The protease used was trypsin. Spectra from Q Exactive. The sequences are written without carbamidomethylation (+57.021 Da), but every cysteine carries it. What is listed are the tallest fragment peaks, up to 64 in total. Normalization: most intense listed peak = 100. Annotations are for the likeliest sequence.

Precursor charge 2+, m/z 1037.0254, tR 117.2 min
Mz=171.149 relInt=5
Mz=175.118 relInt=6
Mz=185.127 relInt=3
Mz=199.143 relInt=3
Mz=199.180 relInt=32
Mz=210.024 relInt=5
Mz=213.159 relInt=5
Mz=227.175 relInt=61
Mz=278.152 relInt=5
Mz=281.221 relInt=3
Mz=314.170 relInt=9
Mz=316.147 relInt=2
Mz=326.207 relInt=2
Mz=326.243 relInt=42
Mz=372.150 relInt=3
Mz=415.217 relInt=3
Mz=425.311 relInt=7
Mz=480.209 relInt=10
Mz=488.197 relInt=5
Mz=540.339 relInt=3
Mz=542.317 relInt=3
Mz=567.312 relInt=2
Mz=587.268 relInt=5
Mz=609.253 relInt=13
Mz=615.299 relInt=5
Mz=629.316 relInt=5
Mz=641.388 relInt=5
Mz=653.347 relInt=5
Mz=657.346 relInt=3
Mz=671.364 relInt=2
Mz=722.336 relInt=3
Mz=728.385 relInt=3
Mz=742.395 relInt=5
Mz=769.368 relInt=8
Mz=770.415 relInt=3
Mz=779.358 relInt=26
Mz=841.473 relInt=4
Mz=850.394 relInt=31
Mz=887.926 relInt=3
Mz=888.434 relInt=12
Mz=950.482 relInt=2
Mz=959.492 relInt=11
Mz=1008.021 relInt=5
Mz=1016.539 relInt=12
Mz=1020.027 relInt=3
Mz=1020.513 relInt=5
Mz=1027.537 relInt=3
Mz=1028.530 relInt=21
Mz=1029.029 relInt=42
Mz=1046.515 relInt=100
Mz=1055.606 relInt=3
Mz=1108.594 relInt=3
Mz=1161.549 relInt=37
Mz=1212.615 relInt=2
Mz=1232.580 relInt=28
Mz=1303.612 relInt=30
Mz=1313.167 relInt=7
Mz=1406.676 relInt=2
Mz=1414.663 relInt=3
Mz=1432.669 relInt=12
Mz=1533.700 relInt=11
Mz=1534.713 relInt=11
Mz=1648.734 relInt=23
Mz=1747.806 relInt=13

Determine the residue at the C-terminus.
Lysine (K).

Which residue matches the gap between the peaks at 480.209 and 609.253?
Measured gap 129.044 versus residue mass 129.043: a match to glutamate (E).

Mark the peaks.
[(171.149, "int VV-CO"), (199.143, "int VV"), (199.180, "a2"), (213.159, "int IV"), (227.175, "b2"), (278.152, "y2"), (314.170, "int VVD"), (316.147, "int VDT"), (326.243, "b3"), (415.217, "int VVDT"), (425.311, "b4"), (480.209, "y4"), (540.339, "b5"), (567.312, "int PVAGLE"), (609.253, "y5"), (641.388, "b6"), (722.336, "y6"), (779.358, "y7"), (841.473, "b8"), (850.394, "y8"), (1027.537, "b10"), (1046.515, "y10"), (1161.549, "y11"), (1232.580, "y12"), (1303.612, "y13"), (1414.663, "y14-H2O"), (1432.669, "y14"), (1533.700, "y15"), (1534.713, "y15 isotope"), (1648.734, "y16"), (1747.806, "y17")]

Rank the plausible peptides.
LIVVDTEAADPVAGLESDMK (confidence 99%)

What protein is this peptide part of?
Metal ABC transporter substrate-binding protein (PA2410, Q9I171), residues 275 to 294.